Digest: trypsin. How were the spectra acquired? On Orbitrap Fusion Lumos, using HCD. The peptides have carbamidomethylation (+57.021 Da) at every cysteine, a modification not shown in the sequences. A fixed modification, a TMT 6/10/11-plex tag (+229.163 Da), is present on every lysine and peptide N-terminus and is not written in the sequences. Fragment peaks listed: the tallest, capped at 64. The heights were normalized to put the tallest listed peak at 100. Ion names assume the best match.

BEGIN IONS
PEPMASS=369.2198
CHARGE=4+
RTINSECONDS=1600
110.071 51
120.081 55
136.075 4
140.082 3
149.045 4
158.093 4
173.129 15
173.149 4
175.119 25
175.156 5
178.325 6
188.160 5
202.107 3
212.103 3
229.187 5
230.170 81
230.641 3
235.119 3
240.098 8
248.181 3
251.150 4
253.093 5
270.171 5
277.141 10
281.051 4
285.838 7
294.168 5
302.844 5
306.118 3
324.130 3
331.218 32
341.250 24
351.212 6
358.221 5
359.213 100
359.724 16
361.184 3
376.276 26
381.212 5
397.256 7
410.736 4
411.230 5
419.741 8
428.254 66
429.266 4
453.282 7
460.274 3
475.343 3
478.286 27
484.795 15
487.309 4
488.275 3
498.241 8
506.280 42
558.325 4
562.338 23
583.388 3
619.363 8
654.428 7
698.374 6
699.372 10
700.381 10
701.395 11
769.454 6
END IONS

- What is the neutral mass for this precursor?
  Subtract 1.00728 from the m/z and multiply the result by 4: 1472.850 Da.

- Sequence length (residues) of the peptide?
  Residue count: 8.

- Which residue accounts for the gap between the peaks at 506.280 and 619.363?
  It works out to 113.083, which fits leucine or isoleucine (L/I) (residue mass 113.084).

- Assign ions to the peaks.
  376.28	y1 +K
562.34	y3 +GE
359.72	y4++ +R
428.25	y5++ +H
285.84	y5+++
484.80	y6++ +L
558.33	y7++ +F
359.21	b1 +E
506.28	b2 +F
619.36	b3 +L
487.31	y2-H2O
351.21	y4-NH3++
419.74	y5-NH3++
488.28	b2-H2O
331.22	a1
478.29	a2
251.15	int(LH)
294.17	int(HR)
110.07	imm H
120.08	imm F
230.17	whole tag

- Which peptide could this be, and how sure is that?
  #1 EFLHRGEK - 0.99